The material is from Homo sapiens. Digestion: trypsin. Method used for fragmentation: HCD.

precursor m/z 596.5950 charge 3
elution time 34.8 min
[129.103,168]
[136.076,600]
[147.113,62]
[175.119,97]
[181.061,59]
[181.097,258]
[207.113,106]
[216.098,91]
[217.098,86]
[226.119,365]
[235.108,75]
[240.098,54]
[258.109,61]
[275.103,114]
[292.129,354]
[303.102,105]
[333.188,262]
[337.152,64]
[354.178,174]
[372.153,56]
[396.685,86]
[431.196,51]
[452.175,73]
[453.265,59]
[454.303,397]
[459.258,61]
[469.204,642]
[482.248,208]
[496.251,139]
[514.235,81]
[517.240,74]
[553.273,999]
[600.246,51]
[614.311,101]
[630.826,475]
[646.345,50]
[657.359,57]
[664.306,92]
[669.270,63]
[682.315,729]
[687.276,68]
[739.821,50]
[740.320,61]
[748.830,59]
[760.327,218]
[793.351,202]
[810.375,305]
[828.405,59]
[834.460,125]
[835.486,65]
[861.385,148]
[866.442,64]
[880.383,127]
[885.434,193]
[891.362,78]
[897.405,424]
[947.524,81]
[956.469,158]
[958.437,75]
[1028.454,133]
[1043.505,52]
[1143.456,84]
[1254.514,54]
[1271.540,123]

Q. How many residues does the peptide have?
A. Its length is 15 residues.

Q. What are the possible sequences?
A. YQPQQDMSQEGYGTR
Confidence in the match: confident, 99%

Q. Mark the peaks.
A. 553.273 is y5+, 682.315 is y6+, 469.204 is internal PQQD, 136.076 is imm(Y), 897.405 is y8+, 226.119 is internal QP, 292.129 is b2+, 810.375 is y7+, 333.188 is y3+, 760.327 is b6+, 793.351 is y7-NH3+, 354.178 is internal QPQ, 496.251 is y4+, 1028.454 is y9+, 880.383 is y8-NH3+, 1271.540 is y11+, 275.103 is b2-NH3+, 175.119 is y1+, 664.306 is y6-H2O+, 216.098 is internal SQ, 396.685 is y7-H2O++, 891.362 is b7+, 517.240 is b4+, 687.276 is internal PQQDMS, 740.320 is y13-NH3++, 258.109 is internal QE, 748.830 is y13++, 372.153 is b3-NH3+, 240.098 is internal QE-H2O, 1254.514 is y11-NH3+, 600.246 is internal PQQDM, 739.821 is y13-H2O++

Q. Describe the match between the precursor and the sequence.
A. The mass error is +2.9 ppm, as the calculated m/z is 596.5933.

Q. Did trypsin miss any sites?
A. Zero missed sites.

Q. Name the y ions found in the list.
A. y1, y3, y4, y5, y6, y7, y8, y9, y11 and y13.

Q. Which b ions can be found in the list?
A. b2, b4, b6 and b7.